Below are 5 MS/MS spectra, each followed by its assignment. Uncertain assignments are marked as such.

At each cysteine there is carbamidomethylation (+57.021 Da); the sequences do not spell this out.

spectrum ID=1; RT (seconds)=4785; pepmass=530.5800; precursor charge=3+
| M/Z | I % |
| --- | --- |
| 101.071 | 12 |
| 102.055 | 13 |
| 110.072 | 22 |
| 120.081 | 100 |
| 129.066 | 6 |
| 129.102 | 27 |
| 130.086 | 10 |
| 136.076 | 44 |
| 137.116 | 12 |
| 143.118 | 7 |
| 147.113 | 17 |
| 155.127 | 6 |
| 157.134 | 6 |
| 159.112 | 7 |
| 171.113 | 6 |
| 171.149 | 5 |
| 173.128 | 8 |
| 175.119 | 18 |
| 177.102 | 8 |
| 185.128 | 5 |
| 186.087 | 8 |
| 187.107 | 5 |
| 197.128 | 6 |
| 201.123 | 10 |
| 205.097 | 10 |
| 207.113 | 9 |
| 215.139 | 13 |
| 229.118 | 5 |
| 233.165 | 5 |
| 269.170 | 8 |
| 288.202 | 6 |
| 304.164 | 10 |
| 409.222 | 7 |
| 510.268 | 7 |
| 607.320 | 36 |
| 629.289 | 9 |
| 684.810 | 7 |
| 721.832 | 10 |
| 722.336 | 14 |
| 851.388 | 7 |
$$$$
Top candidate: FGQYN(+0.98)KEDPTSFR
Confidence: highly likely
Elemental formula: C71H100N18O24
Bond coverage: 8 of 12
Protein match: Protein transport protein Sec23B (SEC23B, Q15437)
Taxon: Homo sapiens
Neutral mass: 1588.718 Da
Annotated peaks: 101.071 is imm. Q, 102.055 is imm. E, 120.081 is imm. F, 136.076 is imm. Y, 175.119 is y1, 177.102 is a2, 186.087 is GQ internal, 205.097 is b2, 304.164 is y5^2, 409.222 is y3, 510.268 is y4, 607.320 is y5, 629.289 is y10^2, 684.810 is y11-NH3^2, 721.832 is y12^2, 722.336 is y12^2 13C, 851.388 is y7

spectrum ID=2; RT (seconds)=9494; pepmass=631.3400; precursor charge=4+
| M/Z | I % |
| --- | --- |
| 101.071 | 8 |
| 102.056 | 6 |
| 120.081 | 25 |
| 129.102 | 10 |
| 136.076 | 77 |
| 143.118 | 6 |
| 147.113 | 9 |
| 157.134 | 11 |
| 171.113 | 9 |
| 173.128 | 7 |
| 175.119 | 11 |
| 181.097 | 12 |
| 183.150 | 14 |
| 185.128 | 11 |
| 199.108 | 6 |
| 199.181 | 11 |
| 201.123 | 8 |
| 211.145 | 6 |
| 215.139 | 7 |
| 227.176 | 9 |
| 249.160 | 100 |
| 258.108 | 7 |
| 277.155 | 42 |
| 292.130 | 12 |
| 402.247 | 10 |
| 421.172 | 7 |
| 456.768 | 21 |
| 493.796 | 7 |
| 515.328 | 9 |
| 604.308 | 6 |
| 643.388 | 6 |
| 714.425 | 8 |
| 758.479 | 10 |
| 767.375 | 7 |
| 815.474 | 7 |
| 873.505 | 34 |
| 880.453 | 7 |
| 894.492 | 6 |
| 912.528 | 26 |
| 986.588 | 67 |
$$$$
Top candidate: LAQQYYLVYQEPIPTAQLVQR via the M+1 peak
Confidence: more likely than not
Other candidates: LAQQYYLVYQ(+0.98)EPIPTAQLVQR (less likely)
Protein match: Proteasome subunit alpha type-2 (PSMA2, P25787)
Taxon: Homo sapiens
Neutral mass: 2521.331 Da (M+1 peak)
Annotated peaks (best match): 101.071 is imm. Q, 102.056 is imm. E, 136.076 is imm. Y, 157.134 is a2, 175.119 is y1, 185.128 is b2, 402.247 is y3, 421.172 is YQE internal, 456.768 is y8^2, 515.328 is y4, 604.308 is b5, 643.388 is y5, 714.425 is y6, 767.375 is b6, 815.474 is y7, 880.453 is b7, 912.528 is y8

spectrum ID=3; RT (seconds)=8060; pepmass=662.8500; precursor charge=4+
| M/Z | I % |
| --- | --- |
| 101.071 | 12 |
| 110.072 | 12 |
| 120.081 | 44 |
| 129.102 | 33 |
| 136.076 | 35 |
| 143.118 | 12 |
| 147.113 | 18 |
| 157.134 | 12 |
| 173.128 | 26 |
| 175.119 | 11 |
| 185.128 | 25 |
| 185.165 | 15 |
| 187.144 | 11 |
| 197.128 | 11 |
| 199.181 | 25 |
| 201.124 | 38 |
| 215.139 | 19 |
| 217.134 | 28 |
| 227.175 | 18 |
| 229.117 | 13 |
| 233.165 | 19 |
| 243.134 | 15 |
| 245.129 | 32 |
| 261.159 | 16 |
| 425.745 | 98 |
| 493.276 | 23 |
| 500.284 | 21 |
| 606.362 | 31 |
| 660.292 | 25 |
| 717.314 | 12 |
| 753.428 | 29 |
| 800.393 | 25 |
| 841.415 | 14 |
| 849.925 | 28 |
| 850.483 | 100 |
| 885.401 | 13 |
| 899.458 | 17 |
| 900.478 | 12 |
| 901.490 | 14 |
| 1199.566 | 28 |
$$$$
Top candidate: SSDRVDGPASNLKQSGVVPFIFQAK via the M+1 peak
Confidence: highly likely
Elemental formula: C117H187N33O37
Bond coverage: 11 of 24
Protein match: Collagen alpha-3(VI) chain (COL6A3, P12111)
Taxon: Homo sapiens
Neutral mass: 2647.371 Da (M+1 peak)
Annotated peaks: 101.071 is imm. Q, 120.081 is imm. F, 129.102 is y1-H2O, 147.113 is y1, 197.128 is VP internal, 201.124 is y2-NH3, 217.134 is PF-CO internal, 233.165 is FI-CO internal, 245.129 is PF internal, 261.159 is FI internal, 425.745 is y7^2, 493.276 is y4, 606.362 is y5, 660.292 is b6, 717.314 is b7, 753.428 is y6, 800.393 is b16^2, 841.415 is b17-NH3^2, 849.925 is b17^2, 850.483 is y7, 885.401 is b9, 899.458 is b18^2, 1199.566 is b12

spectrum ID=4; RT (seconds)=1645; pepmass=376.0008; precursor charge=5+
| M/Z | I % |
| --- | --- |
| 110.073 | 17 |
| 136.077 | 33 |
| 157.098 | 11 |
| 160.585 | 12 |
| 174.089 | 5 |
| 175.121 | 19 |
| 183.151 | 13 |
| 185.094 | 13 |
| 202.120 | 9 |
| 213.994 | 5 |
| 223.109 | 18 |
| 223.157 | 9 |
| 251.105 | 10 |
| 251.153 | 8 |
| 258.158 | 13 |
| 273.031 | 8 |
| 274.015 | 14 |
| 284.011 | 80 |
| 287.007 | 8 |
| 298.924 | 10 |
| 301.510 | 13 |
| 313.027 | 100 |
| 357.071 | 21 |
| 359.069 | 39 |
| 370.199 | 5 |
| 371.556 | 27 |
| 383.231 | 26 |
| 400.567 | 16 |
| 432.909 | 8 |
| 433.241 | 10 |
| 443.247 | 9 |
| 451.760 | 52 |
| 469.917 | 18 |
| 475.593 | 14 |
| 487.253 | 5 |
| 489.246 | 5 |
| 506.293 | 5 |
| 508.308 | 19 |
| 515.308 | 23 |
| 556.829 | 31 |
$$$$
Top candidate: YSPSQNSPIHHIPSRR
Confidence: almost certain
Elemental formula: C81H126N28O24
Bond coverage: 8 of 15
Protein match: Bcl-2-associated transcription factor 1 (BCLAF1, Q9NYF8)
Taxon: Homo sapiens
Neutral mass: 1874.968 Da
Annotated peaks: 110.073 is imm. H, 136.077 is imm. Y, 157.098 is SP-CO internal, 175.121 is y1, 185.094 is SP internal, 223.109 is a2, 223.157 is IH-CO internal, 251.105 is b2, 251.153 is IH internal, 258.158 is y4^2, 301.510 is y7^3, 371.556 is y9^3, 383.231 is y6^2, 400.567 is y10^3, 443.247 is y7-NH3^2, 451.760 is y7^2, 508.308 is y8^2, 515.308 is y4, 556.829 is y9^2

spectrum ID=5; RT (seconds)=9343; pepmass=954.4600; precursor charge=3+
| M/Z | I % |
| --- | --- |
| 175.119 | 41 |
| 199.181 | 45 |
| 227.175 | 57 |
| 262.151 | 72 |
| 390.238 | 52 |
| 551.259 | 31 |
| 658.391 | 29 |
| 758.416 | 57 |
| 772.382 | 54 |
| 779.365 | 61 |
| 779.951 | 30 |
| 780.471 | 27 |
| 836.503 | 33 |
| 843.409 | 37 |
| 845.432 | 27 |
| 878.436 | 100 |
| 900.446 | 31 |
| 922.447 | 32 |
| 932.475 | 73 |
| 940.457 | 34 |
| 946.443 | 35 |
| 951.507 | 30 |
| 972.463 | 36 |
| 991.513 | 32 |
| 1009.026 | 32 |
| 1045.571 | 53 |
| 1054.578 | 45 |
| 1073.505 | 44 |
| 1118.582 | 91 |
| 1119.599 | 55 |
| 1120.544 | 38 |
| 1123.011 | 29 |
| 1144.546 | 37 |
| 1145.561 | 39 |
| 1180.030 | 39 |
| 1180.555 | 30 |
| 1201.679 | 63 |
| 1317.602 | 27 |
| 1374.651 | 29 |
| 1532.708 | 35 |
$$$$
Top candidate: ILYLLN(+0.98)QGEHFGTTEATEAFFAMTR
Confidence: about even
Other candidates: ILYLLNQGEHFGTTEATEAFFAMTR via the M+1 peak (less likely); ILYLLNQ(+0.98)GEHFGTTEATEAFFAMTR (less likely)
Protein match: Coatomer subunit gamma-2 (COPG2, Q9UBF2)
Taxon: Homo sapiens
Neutral mass: 2860.358 Da
Annotated peaks (best match): 175.119 is y1, 199.181 is a2, 227.175 is b2, 390.238 is b3, 772.382 is y6, 843.409 is y7, 972.463 is y8, 1073.505 is y9, 1144.546 is y10, 1180.030 is y21^2, 1374.651 is y12, 1532.708 is y14

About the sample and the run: Biological source: Homo sapiens. Protein digestion was performed with trypsin. Fragmentation by HCD.